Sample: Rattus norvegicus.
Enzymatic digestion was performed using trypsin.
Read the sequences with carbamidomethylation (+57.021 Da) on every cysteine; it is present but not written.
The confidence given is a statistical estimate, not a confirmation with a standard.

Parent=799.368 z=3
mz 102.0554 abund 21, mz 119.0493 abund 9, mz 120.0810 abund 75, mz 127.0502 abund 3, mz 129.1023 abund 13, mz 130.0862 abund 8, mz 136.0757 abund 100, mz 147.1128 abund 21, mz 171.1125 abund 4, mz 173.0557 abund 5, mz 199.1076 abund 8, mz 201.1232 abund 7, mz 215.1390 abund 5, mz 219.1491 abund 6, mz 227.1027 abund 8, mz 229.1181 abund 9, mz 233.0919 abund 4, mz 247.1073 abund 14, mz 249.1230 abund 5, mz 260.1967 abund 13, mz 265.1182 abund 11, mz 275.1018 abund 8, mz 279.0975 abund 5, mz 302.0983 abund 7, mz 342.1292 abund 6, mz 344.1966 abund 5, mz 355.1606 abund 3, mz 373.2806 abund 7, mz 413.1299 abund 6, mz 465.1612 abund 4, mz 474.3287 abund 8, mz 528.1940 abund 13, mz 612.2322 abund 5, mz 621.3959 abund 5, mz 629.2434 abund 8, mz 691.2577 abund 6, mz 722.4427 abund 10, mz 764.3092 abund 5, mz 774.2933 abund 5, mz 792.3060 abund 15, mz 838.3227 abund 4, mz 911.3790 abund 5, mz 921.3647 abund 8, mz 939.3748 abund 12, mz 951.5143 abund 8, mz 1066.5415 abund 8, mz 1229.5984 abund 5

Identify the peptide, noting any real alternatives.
{"TPEDGEYFVEYDGGN(deam)TFTILK": "good, 95%"}

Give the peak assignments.
- y1, 147.1128
- y2, 260.1967
- y3, 373.2806
- y4, 474.3287
- y5, 621.3959
- y6, 722.4427
- y9, 951.5143
- y10, 1066.5415
- y11, 1229.5984
- b2, 199.1076
- b6, 629.2434
- b7, 792.3060
- b8, 939.3748
- y1-H2O, 129.1023
- y1-NH3, 130.0862
- b7-H2O, 774.2933
- b8-H2O, 921.3647
- a2, 171.1125
- a7, 764.3092
- a8, 911.3790
- int(DG), 173.0557
- int(VE-CO), 201.1232
- int(TI), 215.1390
- int(PE), 227.1027
- int(VE), 229.1181
- int(TF), 249.1230
- int(YD), 279.0975
- int(EDG), 302.0983
- int(PED), 342.1292
- int(DGEY), 465.1612
- int(PEDGE), 528.1940
- int(PEDGEY), 691.2577
- imm(E), 102.0554
- imm(F), 120.0810
- imm(Y), 136.0757